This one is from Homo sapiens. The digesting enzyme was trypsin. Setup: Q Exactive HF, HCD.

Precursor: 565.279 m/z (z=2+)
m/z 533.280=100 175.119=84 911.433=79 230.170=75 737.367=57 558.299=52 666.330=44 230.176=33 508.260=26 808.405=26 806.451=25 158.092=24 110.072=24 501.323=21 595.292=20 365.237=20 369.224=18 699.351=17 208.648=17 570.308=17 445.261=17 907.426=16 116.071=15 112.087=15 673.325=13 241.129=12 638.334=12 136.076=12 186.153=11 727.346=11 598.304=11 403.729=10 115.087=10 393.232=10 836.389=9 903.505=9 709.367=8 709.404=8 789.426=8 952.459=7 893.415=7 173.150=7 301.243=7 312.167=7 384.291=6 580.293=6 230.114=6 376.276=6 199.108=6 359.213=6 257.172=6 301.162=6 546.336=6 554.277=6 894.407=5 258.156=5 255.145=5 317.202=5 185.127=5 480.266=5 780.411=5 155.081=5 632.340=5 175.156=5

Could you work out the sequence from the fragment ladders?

In neutral form, the 2+ precursor at m/z 565.279 has a mass of 1128.543 Da.

The b series is read from the N-terminus and starts from a proton (1.007):
b1 393.232: +392.225 = Y with the terminal +229.16
b2 508.260: +115.028 = D
b3 595.292: +87.032 = S
b4 666.330: +71.038 = A
b5 737.367: +71.037 = A
b6 808.405: +71.038 = A
From the final b ion to the full peptide (MH+, water subtracted): 303.14 = a gap that fits M(+15.99) + R (order open)

Result: [TMT6plex]-YDSAAA[gap 303.14], incomplete where a mass is shown.

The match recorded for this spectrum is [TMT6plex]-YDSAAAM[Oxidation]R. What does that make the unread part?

The gap of 303.14 is M[Oxidation]R, calculated 303.137.
The whole peptide comes to 1128.544 Da, against 1128.543 measured.

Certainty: almost certain
Marked peaks:
* 175.119 = y(1)+
* 393.232 = b(1)+
* 508.260 = b(2)+
* 595.292 = b(3)+
* 666.330 = b(4)+
* 737.367 = b(5)+
* 808.405 = b(6)+
* 158.092 = y(1)-NH3+
* 258.156 = y(2)-CH4SO+
* 558.299 = y(6)-CH4SO+
* 673.325 = y(7)-CH4SO+
* 365.237 = a(1)+
* 480.266 = a(2)+
* 638.334 = a(4)+
* 709.367 = a(5)+
* 780.411 = a(6)+
* 533.280 = p-CH4SO++
* 230.114 = internal SAA
* 112.087 = imm R-NH3
* 136.076 = imm Y
* 230.170 = tag ion